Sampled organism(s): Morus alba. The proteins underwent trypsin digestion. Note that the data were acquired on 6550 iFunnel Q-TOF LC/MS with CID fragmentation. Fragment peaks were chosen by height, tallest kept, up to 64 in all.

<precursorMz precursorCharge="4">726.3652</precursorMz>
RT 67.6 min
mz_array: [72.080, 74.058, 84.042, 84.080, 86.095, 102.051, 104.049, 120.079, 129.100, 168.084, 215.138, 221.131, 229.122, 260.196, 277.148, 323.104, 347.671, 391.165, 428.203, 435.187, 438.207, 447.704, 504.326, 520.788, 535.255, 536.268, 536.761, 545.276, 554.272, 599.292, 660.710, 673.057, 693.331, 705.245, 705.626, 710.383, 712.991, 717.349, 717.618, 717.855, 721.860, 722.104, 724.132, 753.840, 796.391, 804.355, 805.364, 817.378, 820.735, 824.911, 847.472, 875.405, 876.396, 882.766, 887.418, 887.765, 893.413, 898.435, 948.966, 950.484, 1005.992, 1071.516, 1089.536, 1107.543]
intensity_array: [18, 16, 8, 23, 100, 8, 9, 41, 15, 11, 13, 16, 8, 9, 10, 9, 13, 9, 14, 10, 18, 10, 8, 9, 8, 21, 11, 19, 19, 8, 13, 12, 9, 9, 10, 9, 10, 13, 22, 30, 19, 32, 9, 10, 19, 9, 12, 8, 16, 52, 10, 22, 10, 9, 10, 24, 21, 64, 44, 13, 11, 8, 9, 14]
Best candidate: EIEAHGGQALTFGGDVSKEEDVELMIK (0.90)
PTMs: none
Monoisotopic mass: 2901.4066 Da
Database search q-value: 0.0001
Marked peaks: 86.095 = L/I immonium, 898.435 = y16 2+, 824.911 = y15 2+, 948.966 = y17 2+, 120.079 = F immonium, 722.104 = precursor-NH3 4+, 84.080 = K-NH3 immonium, 875.405 = b9-H2O, 893.413 = b9, 554.272 = b11 2+, 545.276 = b11-H2O 2+, 721.860 = precursor-H2O 4+, 796.391 = y14 2+, 438.207 = b9-H2O 2+, 72.080 = V immonium, 820.735 = y23 3+, 1107.543 = b11, 215.138 = a2, 887.418 = y25 3+, 876.396 = b9-NH3, 847.472 = y7, 1089.536 = b11-H2O, 260.196 = y2, 804.355 = b8-H2O, 710.383 = y12 2+, 504.326 = y4, 599.292 = y16 3+